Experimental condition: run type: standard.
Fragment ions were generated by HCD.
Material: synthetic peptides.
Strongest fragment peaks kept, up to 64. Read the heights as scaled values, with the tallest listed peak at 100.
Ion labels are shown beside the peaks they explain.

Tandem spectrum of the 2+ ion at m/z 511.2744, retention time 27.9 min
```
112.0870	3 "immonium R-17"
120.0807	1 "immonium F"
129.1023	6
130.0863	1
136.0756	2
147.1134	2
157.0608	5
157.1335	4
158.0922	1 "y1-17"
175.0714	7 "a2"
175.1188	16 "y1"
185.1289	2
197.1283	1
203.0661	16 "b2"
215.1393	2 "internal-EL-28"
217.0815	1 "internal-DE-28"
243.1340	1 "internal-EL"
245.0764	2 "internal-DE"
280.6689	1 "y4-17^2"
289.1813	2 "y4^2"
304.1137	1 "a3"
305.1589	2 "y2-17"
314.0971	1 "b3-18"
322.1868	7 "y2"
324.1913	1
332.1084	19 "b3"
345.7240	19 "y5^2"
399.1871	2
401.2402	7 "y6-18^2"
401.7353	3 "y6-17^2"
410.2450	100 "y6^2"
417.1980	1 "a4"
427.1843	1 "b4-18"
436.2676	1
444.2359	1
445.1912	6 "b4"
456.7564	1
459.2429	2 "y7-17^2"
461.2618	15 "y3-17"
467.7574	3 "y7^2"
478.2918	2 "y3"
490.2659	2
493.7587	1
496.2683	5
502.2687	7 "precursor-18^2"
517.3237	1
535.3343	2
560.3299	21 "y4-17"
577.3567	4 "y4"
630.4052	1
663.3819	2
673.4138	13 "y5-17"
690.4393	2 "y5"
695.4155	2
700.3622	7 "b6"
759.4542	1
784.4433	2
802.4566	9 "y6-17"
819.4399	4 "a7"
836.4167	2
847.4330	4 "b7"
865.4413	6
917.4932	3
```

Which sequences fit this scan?
#1 SDELVRFR (confident, 99%)

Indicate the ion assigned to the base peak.
The peak at m/z 410.2450 is the ion y6^2, which here means the last 6 residues (ELVRFR), charge 2+.

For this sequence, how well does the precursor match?
The theoretical value, m/z 511.2749, yields a relative error of -1.0 ppm.

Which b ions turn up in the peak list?
b2, b3, b4, b6 and b7.

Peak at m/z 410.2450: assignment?
The peak at m/z 410.2450 is the ion y6^2, which here means the last 6 residues (ELVRFR), charge 2+.